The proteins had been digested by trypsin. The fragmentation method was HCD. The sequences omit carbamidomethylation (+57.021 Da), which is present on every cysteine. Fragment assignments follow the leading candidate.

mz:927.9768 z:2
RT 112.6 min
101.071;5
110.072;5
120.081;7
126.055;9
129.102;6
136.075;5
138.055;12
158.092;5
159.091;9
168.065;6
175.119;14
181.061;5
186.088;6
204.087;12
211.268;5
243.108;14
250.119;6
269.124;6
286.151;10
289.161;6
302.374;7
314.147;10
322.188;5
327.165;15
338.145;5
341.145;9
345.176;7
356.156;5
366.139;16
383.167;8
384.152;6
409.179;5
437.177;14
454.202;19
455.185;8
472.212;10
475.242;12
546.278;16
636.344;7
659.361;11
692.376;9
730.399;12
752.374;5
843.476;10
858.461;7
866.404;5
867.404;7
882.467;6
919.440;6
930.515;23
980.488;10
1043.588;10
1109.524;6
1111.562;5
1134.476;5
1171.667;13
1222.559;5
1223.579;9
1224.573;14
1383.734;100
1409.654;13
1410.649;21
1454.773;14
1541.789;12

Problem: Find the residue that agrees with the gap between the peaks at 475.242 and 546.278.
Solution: The distance between the peaks is 71.036, which fits the residue mass of alanine (A), 71.037.

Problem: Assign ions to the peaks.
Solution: {"175.119": "y(1)+ +R", "289.161": "y(2)+ +N", "475.242": "y(3)+ +W", "546.278": "y(4)+ +A", "659.361": "y(5)+ +L", "730.399": "y(6)+ +A", "843.476": "y(7)+ +L", "930.515": "y(8)+ +S", "1043.588": "y(9)+ +L", "1171.667": "y(10)+ +Q", "1383.734": "y(12)+ +PD", "692.376": "y(12)++", "1454.773": "y(13)+ +A", "1541.789": "y(14)+ +S", "243.108": "b(3)+ +GAN", "314.147": "b(4)+ +A", "472.212": "b(6)+ +SA", "158.092": "y(1)-NH3+", "383.167": "b(5)-H2O+", "384.152": "b(5)-NH3+", "454.202": "b(6)-H2O+", "455.185": "b(6)-NH3+", "101.071": "a(2)+", "286.151": "a(4)+", "186.088": "AN internal", "327.165": "ASAP internal", "341.145": "PDQ internal", "159.091": "immonium W"}

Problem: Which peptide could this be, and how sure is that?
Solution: GANASAPDQLSLALAWNR
Match confidence: near certain, 99%
Likely also present: VSGTVWNEIDDSQVFR (2+, m/z 926.45): y(2)+ 322.188, b(4)+ 345.176, y(5)+ 636.344, y(7)+ 866.404, y(10)+ 1222.559